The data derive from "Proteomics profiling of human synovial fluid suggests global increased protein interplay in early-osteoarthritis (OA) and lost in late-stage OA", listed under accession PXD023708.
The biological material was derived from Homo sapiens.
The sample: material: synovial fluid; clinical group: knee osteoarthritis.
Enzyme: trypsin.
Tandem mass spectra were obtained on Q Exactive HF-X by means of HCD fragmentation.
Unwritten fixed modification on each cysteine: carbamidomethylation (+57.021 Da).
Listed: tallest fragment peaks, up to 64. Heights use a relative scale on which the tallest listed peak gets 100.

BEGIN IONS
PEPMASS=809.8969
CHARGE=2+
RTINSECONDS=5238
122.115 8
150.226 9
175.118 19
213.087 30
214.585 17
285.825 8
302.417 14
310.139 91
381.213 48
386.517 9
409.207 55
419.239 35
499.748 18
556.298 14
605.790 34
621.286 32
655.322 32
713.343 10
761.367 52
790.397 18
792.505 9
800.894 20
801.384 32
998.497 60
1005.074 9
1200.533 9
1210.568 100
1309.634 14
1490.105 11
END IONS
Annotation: [(175.118, "y(1)+ +R"), (419.239, "y(3)+ +PF"), (556.298, "y(4)+ +H"), (790.397, "y(6)+ +AY"), (998.497, "y(8)+ +HA"), (499.748, "y(8)++"), (1210.568, "y(10)+ +PD"), (605.790, "y(10)++"), (1309.634, "y(11)+ +V"), (655.322, "y(11)++"), (761.367, "y(13)++ +PD"), (310.139, "b(3)+ +PPD"), (409.207, "b(4)+ +V"), (621.286, "b(6)+ +PD"), (1200.533, "b(11)+"), (381.213, "a(4)+"), (213.087, "int. PD")]
Leading candidate: PPDVPDHAAYHPFR
How sure: probable, 90%
Runners-up: none close
PTMs: none; Elemental formula: C75H103N21O20; Calculated monoisotopic mass: 1617.7688 Da; Bonds covered: 8 of 13; From protein: Inter-alpha-trypsin inhibitor heavy chain H4 (ITIH4, Q14624); Residues: 675-688; Measured neutral mass: 1617.779 Da; Stretches of unproven order: P2-D3, P5-D6, H7-A8, A9-Y10, P12-F13